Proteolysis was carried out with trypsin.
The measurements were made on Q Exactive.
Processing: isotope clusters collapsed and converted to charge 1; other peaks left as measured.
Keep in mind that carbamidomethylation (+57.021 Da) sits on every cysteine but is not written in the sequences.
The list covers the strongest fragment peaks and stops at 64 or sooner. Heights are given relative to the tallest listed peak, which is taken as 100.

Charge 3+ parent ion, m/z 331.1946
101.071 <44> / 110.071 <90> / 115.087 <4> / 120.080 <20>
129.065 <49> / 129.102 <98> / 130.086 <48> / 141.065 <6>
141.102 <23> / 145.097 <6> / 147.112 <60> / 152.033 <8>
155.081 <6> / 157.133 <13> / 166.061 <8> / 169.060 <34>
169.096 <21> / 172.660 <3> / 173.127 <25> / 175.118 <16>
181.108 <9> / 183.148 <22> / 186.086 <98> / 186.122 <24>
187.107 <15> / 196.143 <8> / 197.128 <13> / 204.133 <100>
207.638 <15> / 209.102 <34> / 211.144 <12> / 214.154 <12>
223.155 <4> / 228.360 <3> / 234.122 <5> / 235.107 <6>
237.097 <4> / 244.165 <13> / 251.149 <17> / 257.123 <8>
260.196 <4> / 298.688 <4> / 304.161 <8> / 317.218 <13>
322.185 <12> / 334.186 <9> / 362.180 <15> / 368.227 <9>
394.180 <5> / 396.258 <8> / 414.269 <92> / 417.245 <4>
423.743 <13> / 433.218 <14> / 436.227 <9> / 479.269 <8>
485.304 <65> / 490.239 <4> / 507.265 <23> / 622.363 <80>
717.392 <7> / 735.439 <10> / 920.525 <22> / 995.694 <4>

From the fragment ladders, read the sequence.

Converting the precursor at m/z 331.1946 (3+) to neutral mass gives 990.562 Da.

Here is the y series, read from the C-terminus and starting from water plus a proton (19.018):
y1 147.112: +128.094 = K
y2 204.133: +57.021 = G
y3 317.218: +113.085 = L/I
y4 414.269: +97.051 = P
y5 485.304: +71.035 = A
y6 622.363: +137.059 = H
y ion 920.525: +298.162 = a gap of unknown composition
Difference between MH+ and the last y ion: 71.04 = A

b series, N-terminal end first, starting from the mass of a proton (1.007):
b ion 129.065: +128.058 = a gap, perhaps Q, or A + G
b ion 257.123: +128.058 = Q
b ion 507.265: +250.142 = a gap, perhaps H + L/I

The complement of y 920.525 lies 57.01 from b 129.065: G
The complement of y 622.363 lies 113.09 from b 257.123: L/I

The matching sequence is AGQIHAPIGK, which has a calculated mass of 990.561 Da. Caveat: nothing in these steps tells L from I.

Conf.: firm
Marked peaks: 101.071 a2, 110.071 Imm-H, 129.065 b2, 129.102 y1-H2O, 130.086 y1-NH3, 141.102 int(AP-CO), 147.112 y1, 169.096 int(AP), 181.108 int(HA-CO), 183.148 int(PI-CO), 186.086 int(GQ), 186.122 y2-H2O, 187.107 y2-NH3, 204.133 y2, 207.638 y4++, 209.102 int(HA), 211.144 int(PI), 223.155 int(IH-CO), 251.149 int(IH), 257.123 b3, 317.218 y3, 322.185 int(IHA), 368.227 y7++, 396.258 y4-H2O, 414.269 y4, 423.743 y8-NH3++, 436.227 int(GQIH), 479.269 a5, 485.304 y5, 490.239 b5-NH3, 507.265 b5, 622.363 y6, 920.525 y9